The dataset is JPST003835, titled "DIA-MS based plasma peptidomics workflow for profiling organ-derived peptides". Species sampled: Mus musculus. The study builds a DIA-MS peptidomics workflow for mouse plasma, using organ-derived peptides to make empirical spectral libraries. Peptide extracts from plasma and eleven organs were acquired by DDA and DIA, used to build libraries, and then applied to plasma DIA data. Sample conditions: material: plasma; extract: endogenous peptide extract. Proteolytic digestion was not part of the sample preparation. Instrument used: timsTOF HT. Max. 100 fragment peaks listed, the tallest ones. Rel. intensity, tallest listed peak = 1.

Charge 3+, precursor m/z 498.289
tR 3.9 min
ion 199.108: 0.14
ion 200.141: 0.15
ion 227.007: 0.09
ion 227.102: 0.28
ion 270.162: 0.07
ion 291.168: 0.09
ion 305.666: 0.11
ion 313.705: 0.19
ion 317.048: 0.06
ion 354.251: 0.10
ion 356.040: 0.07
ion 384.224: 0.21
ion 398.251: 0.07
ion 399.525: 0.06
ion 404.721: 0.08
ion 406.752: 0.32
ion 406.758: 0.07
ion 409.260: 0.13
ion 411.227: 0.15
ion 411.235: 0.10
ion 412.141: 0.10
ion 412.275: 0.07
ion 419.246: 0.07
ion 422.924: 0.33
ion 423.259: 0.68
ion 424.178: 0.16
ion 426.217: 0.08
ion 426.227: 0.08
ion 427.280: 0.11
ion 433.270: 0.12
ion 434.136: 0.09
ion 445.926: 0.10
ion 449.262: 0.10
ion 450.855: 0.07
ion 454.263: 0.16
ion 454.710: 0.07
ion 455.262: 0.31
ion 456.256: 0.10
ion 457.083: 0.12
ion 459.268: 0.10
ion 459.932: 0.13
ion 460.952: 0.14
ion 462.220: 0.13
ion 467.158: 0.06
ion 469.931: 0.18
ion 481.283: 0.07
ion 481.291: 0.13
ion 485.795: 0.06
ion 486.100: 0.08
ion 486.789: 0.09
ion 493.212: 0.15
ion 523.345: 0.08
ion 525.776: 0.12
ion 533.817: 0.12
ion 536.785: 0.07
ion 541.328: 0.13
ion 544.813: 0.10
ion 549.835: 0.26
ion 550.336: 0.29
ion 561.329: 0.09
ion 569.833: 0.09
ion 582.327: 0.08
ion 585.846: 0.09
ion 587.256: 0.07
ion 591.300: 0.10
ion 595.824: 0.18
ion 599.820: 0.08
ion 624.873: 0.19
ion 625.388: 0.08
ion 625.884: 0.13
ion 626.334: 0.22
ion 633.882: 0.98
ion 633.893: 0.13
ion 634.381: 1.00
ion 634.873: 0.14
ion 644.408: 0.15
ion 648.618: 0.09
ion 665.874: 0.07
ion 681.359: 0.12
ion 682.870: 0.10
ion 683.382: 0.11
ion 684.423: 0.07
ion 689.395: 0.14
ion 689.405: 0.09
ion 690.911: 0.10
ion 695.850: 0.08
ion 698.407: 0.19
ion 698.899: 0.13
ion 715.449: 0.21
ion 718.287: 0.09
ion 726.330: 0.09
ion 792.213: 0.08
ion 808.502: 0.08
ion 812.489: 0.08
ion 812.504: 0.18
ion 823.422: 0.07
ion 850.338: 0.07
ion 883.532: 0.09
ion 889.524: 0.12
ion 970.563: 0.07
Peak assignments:
* 291.17 = y3+
* 644.41 = y6+
* 715.45 = y7+
* 812.50 = y8+
* 406.75 = y8++
* 883.53 = y9+
* 970.56 = y10+
* 485.80 = y10++
* 549.84 = y11++
* 633.88 = y13++
* 422.92 = y13+++
* 698.41 = y14++
* 227.10 = b2+
* 305.67 = b6++
* 681.36 = b7+
* 313.71 = y6-H2O++
* 433.27 = y9-H2O++
* 541.33 = y11-NH3++
* 624.87 = y13-H2O++
* 689.40 = y14-H2O++
* 199.11 = a2+
* 354.25 = internal-PKK
* 384.22 = internal-PAKS
* 455.26 = internal-PAKSA
* 550.34 = y11++ isotope
* 634.38 = y13++ isotope
Best candidate: PEPAKSAPAPKKGSK - 99%
Elemental formula: C66H113N19O20
Cleavages seen: 9 of 14
Precursor neutral mass: 1491.845 Da
Order taken from the database: P3-A4, P10-K12, G13-K15